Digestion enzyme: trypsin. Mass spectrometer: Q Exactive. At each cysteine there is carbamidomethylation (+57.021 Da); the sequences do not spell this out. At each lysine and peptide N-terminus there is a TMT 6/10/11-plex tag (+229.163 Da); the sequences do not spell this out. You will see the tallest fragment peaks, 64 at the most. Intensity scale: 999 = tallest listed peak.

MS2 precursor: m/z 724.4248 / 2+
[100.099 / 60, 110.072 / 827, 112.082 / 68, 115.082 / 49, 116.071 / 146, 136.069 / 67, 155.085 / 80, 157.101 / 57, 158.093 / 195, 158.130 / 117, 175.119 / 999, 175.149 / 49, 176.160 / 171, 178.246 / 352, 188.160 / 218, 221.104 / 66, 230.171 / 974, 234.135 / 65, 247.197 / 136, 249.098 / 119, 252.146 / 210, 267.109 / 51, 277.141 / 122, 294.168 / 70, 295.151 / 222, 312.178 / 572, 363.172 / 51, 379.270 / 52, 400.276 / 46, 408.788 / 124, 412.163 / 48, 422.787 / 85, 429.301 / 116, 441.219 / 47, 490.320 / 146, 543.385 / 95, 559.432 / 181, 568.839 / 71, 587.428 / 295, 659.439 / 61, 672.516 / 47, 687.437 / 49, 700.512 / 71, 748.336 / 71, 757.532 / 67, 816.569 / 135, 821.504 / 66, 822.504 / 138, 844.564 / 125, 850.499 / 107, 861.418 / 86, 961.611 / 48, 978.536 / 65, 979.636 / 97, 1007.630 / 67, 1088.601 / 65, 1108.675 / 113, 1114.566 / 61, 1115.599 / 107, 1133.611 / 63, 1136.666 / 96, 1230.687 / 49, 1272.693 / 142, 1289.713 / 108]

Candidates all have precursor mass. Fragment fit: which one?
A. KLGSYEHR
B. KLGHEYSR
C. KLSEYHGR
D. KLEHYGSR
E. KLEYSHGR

KLGSYEHR, choice A. Compare the matched b and y ions: 13 for A, 6 for B, 5 for C, 5 for D and 5 for E.

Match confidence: 0.99
Ions assigned: 110.072 [imm. H], 158.093 [y1-NH3], 175.119 [y1], 230.171 [cleaved tag], 249.098 [internal EH-H2O], 267.109 [internal EH], 294.168 [y2-H2O], 295.151 [y2-NH3], 312.178 [y2], 422.787 [b4 2+], 441.219 [y3], 559.432 [a1], 568.839 [b6 2+], 587.428 [b1], 672.516 [a2], 700.512 [b2], 748.336 [y6], 757.532 [b3], 816.569 [a4], 844.564 [b4], 861.418 [y7], 979.636 [a5], 1007.630 [b5], 1108.675 [a6], 1136.666 [b6]